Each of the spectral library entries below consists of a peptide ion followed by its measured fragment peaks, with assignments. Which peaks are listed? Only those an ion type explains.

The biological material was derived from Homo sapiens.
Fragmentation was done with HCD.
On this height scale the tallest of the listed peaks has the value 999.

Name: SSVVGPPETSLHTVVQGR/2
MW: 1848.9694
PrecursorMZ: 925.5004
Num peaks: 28
110.072 90 imm H
127.087 35 int GP-CO
155.082 40 int GP
175.120 50 y1
231.098 36 int ET
232.142 49 y2
256.131 332 b3-H2O
274.142 214 b3
360.201 117 y3
373.211 38 b4
459.272 160 y4
558.345 38 y5
659.391 175 y6
662.356 145 y12++
710.885 999 y13++
730.889 75 y14-NH3++
739.396 669 y14++
788.930 258 y15++
796.447 190 y7
838.466 38 y16++
909.529 47 y8
996.564 132 y9
1097.605 88 y10
1098.614 99 y10 iso1
1323.704 257 y12
1403.731 38 y13-NH3
1420.764 304 y13
1477.787 374 y14
Confidence in the match: firm, 99%

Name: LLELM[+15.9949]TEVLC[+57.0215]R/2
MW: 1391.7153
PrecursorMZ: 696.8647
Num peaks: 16
175.119 185 y1
199.180 999 a2
215.138 164 int LE-CO
227.175 707 b2
243.134 208 int LE
335.148 203 y2
356.217 424 b3
448.233 279 y3
547.301 267 y4
676.342 197 y5
777.390 541 y6
860.429 253 y7-CH4SO
924.427 430 y7
973.515 205 y8-CH4SO
1037.511 241 y8
1166.554 246 y9
Confidence in the match: firm, 99%

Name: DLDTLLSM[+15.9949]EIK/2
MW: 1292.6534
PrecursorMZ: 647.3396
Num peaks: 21
147.113 105 y1
201.124 999 a2
215.140 45 int TL
217.082 131 int DT
229.119 286 b2
260.197 65 y2
312.155 59 y5++
344.147 156 b3
427.184 148 b4-H2O
445.194 182 b4
536.278 62 y4
540.266 53 b5-H2O
558.280 51 b5
559.309 132 y5-CH4SO
623.310 331 y5
672.394 182 y6-CH4SO
736.394 438 y6
849.479 108 y7
950.534 68 y8
1001.558 107 y9-CH4SO
1065.557 214 y9
Confidence in the match: firm, 99%